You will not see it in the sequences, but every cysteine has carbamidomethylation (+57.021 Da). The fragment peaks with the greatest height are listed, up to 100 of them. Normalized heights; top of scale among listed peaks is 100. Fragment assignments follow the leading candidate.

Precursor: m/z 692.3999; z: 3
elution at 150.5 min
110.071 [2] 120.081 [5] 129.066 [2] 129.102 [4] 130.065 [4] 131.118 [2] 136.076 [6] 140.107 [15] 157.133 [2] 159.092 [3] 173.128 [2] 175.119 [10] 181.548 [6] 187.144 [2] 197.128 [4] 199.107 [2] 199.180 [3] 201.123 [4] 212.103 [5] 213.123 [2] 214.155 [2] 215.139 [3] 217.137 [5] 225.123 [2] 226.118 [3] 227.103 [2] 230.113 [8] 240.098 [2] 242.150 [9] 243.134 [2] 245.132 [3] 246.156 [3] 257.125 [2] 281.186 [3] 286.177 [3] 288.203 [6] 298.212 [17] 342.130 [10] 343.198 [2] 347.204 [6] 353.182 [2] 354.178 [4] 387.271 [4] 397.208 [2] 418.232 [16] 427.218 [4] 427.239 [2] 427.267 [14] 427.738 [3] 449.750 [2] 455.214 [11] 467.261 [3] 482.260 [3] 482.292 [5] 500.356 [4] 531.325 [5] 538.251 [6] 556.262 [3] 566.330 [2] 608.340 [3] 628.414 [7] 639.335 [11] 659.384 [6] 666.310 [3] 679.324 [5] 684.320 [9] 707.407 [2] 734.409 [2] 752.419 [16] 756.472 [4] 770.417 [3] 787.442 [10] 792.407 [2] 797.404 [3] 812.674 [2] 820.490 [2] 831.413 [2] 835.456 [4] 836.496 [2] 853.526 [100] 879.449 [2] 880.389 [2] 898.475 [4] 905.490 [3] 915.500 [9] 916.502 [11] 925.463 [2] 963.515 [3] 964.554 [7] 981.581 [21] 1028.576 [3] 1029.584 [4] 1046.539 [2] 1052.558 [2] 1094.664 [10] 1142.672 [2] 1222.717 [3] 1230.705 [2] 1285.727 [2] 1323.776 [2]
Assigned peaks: 853.526 is y7; 981.581 is y8; 298.212 is b2; 752.419 is b6; 418.232 is b7-H2O^2+; 427.267 is y7^2+; 639.335 is b5; 455.214 is internal-PEDI; 175.119 is y1; 342.130 is internal-PED; 1094.664 is y9; 242.150 is internal-QI; 684.320 is internal-PEDITQ; 230.113 is internal-TQ; 628.414 is y5; 964.554 is y8-NH3; 288.203 is y2; 212.103 is internal-TQ-H2O; 756.472 is y6; 387.271 is y3; 500.356 is y4; 835.456 is b7-H2O; 354.178 is internal-QPQ; 197.128 is internal-IT-H2O; 215.139 is internal-IT; 226.118 is internal-QP; 482.260 is b8-H2O^2+; 556.262 is internal-PEDIT; 467.261 is internal-QIQP; 281.186 is b2-NH3; 963.515 is b8-H2O; 1222.717 is y10; 227.103 is internal-PE; 1323.776 is y11; 427.239 is b7^2+; 214.155 is internal-QI-CO; 734.409 is b6-H2O; 187.144 is internal-IT-CO; 836.496 is y7-NH3; 199.107 is internal-PE-CO; 566.330 is internal-PQQLV; 257.125 is internal-QQ; 343.198 is internal-ITQ
First choice: LK(prop)PEDITQIQPQQLVLR
Confidence: 90%
Molecular formula: C93H159N25O28 | Calculated mass: 2074.1786 Da | Mass error: -0.4 ppm | From protein: Integrin beta-1 (ITGB1, P05556) | Location: 106-122 | Measured neutral mass: 2074.178 Da

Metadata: Organisms in this study: Escherichia coli and Homo sapiens. Conditions of this sample: strain: A549; material: cells; treatment: 4% formaldehyde fixation; dose: 1 mM labeling reagent; time: 30 min labeling; medium: Ham's F-12K with 10% FBS. Digestion protease: trypsin. Fragmentation: HCD; instrument: Orbitrap Eclipse.